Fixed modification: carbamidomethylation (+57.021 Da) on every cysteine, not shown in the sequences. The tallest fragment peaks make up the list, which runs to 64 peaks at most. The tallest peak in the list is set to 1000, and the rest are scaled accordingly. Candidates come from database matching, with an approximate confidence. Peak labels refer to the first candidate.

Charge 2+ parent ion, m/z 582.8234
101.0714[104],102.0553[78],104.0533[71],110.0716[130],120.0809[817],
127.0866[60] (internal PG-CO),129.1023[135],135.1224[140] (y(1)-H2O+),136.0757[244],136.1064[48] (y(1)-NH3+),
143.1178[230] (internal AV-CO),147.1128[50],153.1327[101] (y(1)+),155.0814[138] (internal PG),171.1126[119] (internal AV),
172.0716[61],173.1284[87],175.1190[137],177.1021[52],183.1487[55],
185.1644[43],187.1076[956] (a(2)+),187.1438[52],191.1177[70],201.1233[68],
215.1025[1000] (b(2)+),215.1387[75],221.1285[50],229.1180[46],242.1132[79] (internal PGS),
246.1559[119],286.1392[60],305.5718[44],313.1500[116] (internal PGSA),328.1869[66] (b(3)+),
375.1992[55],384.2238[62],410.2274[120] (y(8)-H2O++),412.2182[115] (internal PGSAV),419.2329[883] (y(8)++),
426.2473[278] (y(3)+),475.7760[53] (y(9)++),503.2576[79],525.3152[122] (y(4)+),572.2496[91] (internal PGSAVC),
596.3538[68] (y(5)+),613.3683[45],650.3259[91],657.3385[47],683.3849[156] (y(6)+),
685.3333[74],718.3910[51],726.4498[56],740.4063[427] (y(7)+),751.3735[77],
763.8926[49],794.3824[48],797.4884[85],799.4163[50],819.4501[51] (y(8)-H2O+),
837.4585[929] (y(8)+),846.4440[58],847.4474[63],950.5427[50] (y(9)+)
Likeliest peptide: DVLPGSAVCLK(+6)
Assignment confidence: firm, 99%
Mass error: +0.6 ppm
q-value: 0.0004
Neutral mass: 1163.632 Da
Residues the ladder does not order: D1-V2, C9-L10

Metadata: Taxonomy: Mus musculus. Male mice were fed a heavy-lysine SILAC diet for 3-week pulses at different ages (weaning to 7 weeks, with or without a 3-week light chase; 12–15 weeks; 42–45 weeks). The study measured new protein incorporation into cartilage, bone, skin and plasma to follow proteome turnover during skeletal growth and ageing. The sample: treatment: pulsed SILAC heavy lysine diet. Proteolysis was carried out with trypsin. Frag. method: HCD.